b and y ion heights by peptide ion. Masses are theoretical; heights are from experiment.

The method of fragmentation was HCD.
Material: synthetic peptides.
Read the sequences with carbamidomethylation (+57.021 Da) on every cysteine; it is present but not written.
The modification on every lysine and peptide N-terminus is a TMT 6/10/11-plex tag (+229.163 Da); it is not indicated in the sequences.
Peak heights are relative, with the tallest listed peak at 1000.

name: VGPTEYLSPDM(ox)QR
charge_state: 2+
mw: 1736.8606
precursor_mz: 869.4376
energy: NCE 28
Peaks
ion 175.119: 200 [y1]
ion 303.178: 60 [y2]
ion 329.239: 1000 [b1]
ion 386.260: 370 [b2]
ion 450.213: 740 [y3]
ion 483.313: 30 [b3]
ion 584.361: 70 [b4]
ion 662.293: 100 [y5]
ion 713.403: 330 [b5]
ion 749.325: 120 [y6]
ion 862.409: 280 [y7]
ion 876.466: 250 [b6]
ion 989.551: 260 [b7]
ion 1025.472: 110 [y8]
ion 1076.583: 330 [b8]
ion 1288.662: 550 [b10]
ion 1352.615: 100 [y11]
ion 1409.637: 230 [y12]
//

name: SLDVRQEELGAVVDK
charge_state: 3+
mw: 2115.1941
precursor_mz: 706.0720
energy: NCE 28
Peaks
ion 376.276: 250 [y1]
ion 545.313: 625 [b3]
ion 786.451: 1000 [y12++]
ion 870.970: 125 [b14++]
//

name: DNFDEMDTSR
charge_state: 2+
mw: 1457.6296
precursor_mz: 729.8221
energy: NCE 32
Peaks
ion 175.119: 320 [y1]
ion 262.151: 80 [y2]
ion 345.197: 280 [b1]
ion 363.199: 1000 [y3]
ion 459.240: 120 [b2]
ion 478.226: 40 [y4]
ion 606.308: 80 [b3]
ion 609.266: 200 [y5]
ion 721.335: 960 [b4]
ion 738.309: 520 [y6]
ion 850.378: 360 [b5]
ion 853.336: 80 [y7]
ion 981.419: 120 [b6]
ion 1000.404: 80 [y8]
ion 1096.445: 680 [b7]
ion 1114.447: 240 [y9]
ion 1197.493: 80 [b8]
ion 1284.525: 80 [b9]
//

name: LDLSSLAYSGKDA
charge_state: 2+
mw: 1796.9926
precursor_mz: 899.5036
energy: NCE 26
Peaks
ion 343.254: 180 [b1]
ion 458.281: 470 [b2]
ion 562.340: 30 [y3]
ion 571.365: 130 [b3]
ion 619.361: 100 [y4]
ion 658.397: 80 [b4]
ion 706.393: 160 [y5]
ion 745.429: 90 [b5]
ion 797.466: 230 [b11++]
ion 854.980: 1000 [b12++]
ion 858.513: 130 [b6]
ion 869.457: 210 [y6]
ion 929.551: 160 [b7]
ion 940.494: 200 [y7]
ion 1053.578: 50 [y8]
ion 1092.614: 80 [b8]
ion 1140.610: 80 [y9]
ion 1179.646: 40 [b9]
ion 1227.642: 90 [y10]
ion 1340.726: 120 [y11]
ion 1455.753: 50 [y12]
//

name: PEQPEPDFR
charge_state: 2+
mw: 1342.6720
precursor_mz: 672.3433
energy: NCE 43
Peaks
ion 175.119: 240 [y1]
ion 322.187: 1000 [y2]
ion 456.266: 220 [b2]
ion 534.267: 90 [y4]
ion 584.324: 200 [b3]
ion 681.377: 20 [b4]
ion 760.362: 40 [y6]
ion 810.419: 50 [b5]
ion 888.421: 10 [y7]
ion 1022.499: 20 [b7]
//

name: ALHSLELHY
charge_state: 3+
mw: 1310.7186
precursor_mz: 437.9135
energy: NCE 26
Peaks
ion 182.081: 200 [y1]
ion 276.179: 440 [b3++]
ion 301.207: 110 [b1]
ion 319.140: 260 [y2]
ion 319.695: 320 [b4++]
ion 376.237: 80 [b5++]
ion 414.291: 810 [b2]
ion 440.758: 1000 [b6++]
ion 449.725: 40 [y7++]
ion 497.300: 400 [b7++]
ion 551.350: 140 [b3]
ion 561.267: 160 [y4]
ion 565.830: 130 [b8++]
ion 638.382: 60 [b4]
ion 674.351: 180 [y5]
ion 761.383: 420 [y6]
ion 880.509: 130 [b6]
ion 993.593: 190 [b7]
//

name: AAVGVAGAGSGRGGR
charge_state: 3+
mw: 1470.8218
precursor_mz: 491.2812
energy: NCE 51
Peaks
ion 175.119: 160 [y1]
ion 232.140: 30 [y2]
ion 251.646: 20 [y5++]
ion 289.162: 170 [y3]
ion 295.162: 20 [y6++]
ion 301.207: 400 [b1]
ion 323.673: 20 [y7++]
ion 359.191: 20 [y8++]
ion 372.244: 780 [b2]
ion 387.702: 40 [y9++]
ion 423.220: 60 [y10++]
ion 471.313: 350 [b3]
ion 472.755: 10 [y11++]
ion 501.265: 40 [y12++]
ion 528.334: 1000 [b4]
ion 550.800: 20 [y13++]
ion 586.318: 60 [y14++]
ion 627.403: 180 [b5]
ion 646.338: 20 [y7]
ion 698.440: 30 [b6]
ion 755.461: 30 [b7]
ion 774.397: 20 [y9]
ion 845.434: 80 [y10]
ion 944.502: 10 [y11]
ion 1001.523: 10 [y12]
//

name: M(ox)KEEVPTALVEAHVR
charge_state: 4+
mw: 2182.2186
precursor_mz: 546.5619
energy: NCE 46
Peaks
ion 175.119: 810 [y1]
ion 206.127: 120 [y3++]
ion 241.645: 40 [y4++]
ion 274.187: 210 [y2]
ion 306.167: 10 [y5++]
ion 355.701: 20 [y6++]
ion 367.735: 100 [b2++]
ion 377.206: 40 [b1]
ion 411.246: 220 [y3]
ion 412.243: 50 [y7++]
ion 432.257: 170 [b3++]
ion 482.283: 610 [y4]
ion 496.778: 1000 [b4++]
ion 546.312: 730 [b5++]
ion 546.812: 390 [y10++]
ion 594.839: 100 [b6++]
ion 596.346: 30 [y11++]
ion 611.326: 730 [y5]
ion 637.353: 50 [b13+++]
ion 645.362: 260 [b7++]
ion 680.881: 80 [b8++]
ion 710.394: 520 [y6]
ion 823.478: 140 [y7]
ion 894.516: 80 [y8]
ion 992.549: 60 [b4]
ion 995.563: 40 [y9]
ion 1091.617: 60 [b5]
ion 1092.616: 50 [y10]
//

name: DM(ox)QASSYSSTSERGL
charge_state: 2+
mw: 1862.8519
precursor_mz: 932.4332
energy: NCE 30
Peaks
ion 345.197: 1000 [b1]
ion 474.267: 130 [y4]
ion 492.233: 200 [b2]
ion 561.299: 190 [y5]
ion 620.291: 320 [b3]
ion 691.328: 230 [b4]
ion 749.379: 270 [y7]
ion 778.360: 260 [b5]
ion 836.411: 480 [y8]
ion 838.375: 980 [b13++]
ion 865.392: 210 [b6]
ion 866.886: 260 [b14++]
ion 999.474: 200 [y9]
ion 1028.456: 270 [b7]
ion 1086.506: 260 [y10]
ion 1115.488: 180 [b8]
ion 1173.538: 560 [y11]
ion 1202.520: 130 [b9]
ion 1244.575: 550 [y12]
ion 1372.634: 200 [y13]
ion 1519.669: 370 [y14]
//

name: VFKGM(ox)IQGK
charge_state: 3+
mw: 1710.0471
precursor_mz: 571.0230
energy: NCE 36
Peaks
ion 329.239: 923 [b1]
ion 376.276: 308 [y1]
ion 417.286: 461 [b3++]
ion 433.297: 1000 [y2]
ion 445.797: 385 [b4++]
ion 476.307: 308 [b2]
ion 519.315: 461 [b5++]
ion 561.356: 1000 [y3]
ion 575.857: 77 [b6++]
ion 618.381: 154 [y7++]
ion 639.886: 231 [b7++]
ion 674.440: 539 [y4]
ion 691.915: 461 [y8++]
ion 878.497: 77 [y6]
//

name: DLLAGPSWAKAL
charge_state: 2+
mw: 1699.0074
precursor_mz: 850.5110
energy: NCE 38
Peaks
ion 345.197: 860 [b1]
ion 458.281: 1000 [b2]
ion 501.303: 60 [y7++]
ion 560.397: 330 [y3]
ion 571.365: 900 [b3]
ion 631.434: 340 [y4]
ion 642.402: 650 [b4]
ion 699.424: 360 [b5]
ion 749.445: 450 [b10++]
ion 784.964: 300 [b11++]
ion 817.513: 190 [y5]
ion 883.509: 120 [b7]
ion 1001.598: 500 [y7]
ion 1058.620: 540 [y8]
ion 1069.588: 70 [b8]
ion 1129.657: 390 [y9]
ion 1140.625: 100 [b9]
ion 1242.741: 140 [y10]
ion 1355.825: 110 [y11]
//

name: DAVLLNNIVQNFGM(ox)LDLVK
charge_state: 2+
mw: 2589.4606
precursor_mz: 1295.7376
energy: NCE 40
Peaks
ion 345.197: 340 [b1]
ion 376.276: 570 [y1]
ion 416.234: 640 [b2]
ion 475.344: 220 [y2]
ion 515.303: 1000 [b3]
ion 588.428: 480 [y3]
ion 628.387: 850 [b4]
ion 703.455: 150 [y4]
ion 741.471: 420 [b5]
ion 816.539: 100 [y5]
ion 855.514: 330 [b6]
ion 969.557: 500 [b7]
ion 1020.596: 30 [y7]
ion 1082.641: 270 [b8]
ion 1167.665: 20 [y8]
ion 1181.709: 160 [b9]
ion 1281.707: 20 [y9]
ion 1309.768: 60 [b10]
ion 1409.766: 20 [y10]
ion 1423.811: 40 [b11]
ion 1508.834: 10 [y11]
ion 1570.879: 20 [b12]
ion 1627.901: 10 [b13]
//

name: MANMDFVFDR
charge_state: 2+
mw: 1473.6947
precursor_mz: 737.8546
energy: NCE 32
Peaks
ion 175.119: 875 [y1]
ion 290.146: 42 [y2]
ion 361.211: 292 [b1]
ion 432.248: 125 [b2]
ion 437.214: 42 [y3]
ion 546.291: 167 [b3]
ion 677.331: 83 [b4]
ion 683.351: 875 [y5]
ion 792.358: 1000 [b5]
ion 798.378: 42 [y6]
ion 929.419: 42 [y7]
ion 939.427: 375 [b6]
ion 1038.495: 292 [b7]
ion 1043.462: 125 [y8]
ion 1114.499: 292 [y9]
ion 1185.563: 83 [b8]
ion 1300.590: 333 [b9]
//

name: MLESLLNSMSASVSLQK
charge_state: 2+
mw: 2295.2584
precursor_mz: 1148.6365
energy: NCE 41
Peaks
ion 361.211: 980 [b1]
ion 376.276: 470 [y1]
ion 474.295: 500 [b2]
ion 504.334: 330 [y2]
ion 603.337: 880 [b3]
ion 617.418: 160 [y3]
ion 690.369: 1000 [b4]
ion 704.450: 320 [y4]
ion 803.453: 540 [b5]
ion 890.551: 120 [y6]
ion 916.538: 290 [b6]
ion 961.588: 50 [y7]
ion 1030.580: 190 [b7]
ion 1048.620: 80 [y8]
ion 1117.612: 100 [b8]
ion 1179.661: 20 [y9]
ion 1248.653: 30 [b9]
ion 1266.693: 30 [y10]
ion 1335.685: 30 [b10]
ion 1380.735: 20 [y11]
ion 1406.722: 10 [b11]
ion 1493.819: 20 [y12]
//